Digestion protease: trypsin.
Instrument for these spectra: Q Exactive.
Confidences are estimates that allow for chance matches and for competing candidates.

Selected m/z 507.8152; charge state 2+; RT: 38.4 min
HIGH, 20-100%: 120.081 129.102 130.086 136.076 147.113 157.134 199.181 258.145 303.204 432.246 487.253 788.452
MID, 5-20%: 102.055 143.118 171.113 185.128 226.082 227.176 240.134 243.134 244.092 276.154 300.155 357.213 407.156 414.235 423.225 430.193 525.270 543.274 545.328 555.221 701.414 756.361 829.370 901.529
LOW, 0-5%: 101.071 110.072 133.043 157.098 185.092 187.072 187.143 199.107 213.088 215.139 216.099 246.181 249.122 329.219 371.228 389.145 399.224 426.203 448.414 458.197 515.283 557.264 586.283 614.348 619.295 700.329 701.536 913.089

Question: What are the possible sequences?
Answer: IISGVIEGVK
Conf.: 99%

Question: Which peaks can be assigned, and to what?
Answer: immonium E = 102.055; y1-18 = 129.102; y1-17 = 130.086; y1 = 147.113; a2 = 199.181; b2 = 227.176; ISG-18 internal = 240.134; y2 = 246.181; ISG internal = 258.145; IEG internal = 300.155; y3 = 303.204; ISGV internal = 357.213; b4 = 371.228; GVIE internal = 399.224; y4-18 = 414.235; y4 = 432.246; y5 = 545.328; y7 = 701.414; y8 = 788.452; y9 = 901.529
Further peaks fit a co-eluting peptide: ALENYFEK (2+), giving b2 = 185.128; y2 = 276.154; y3 = 423.225; y4 = 586.283; y5 = 700.329; y6 = 829.370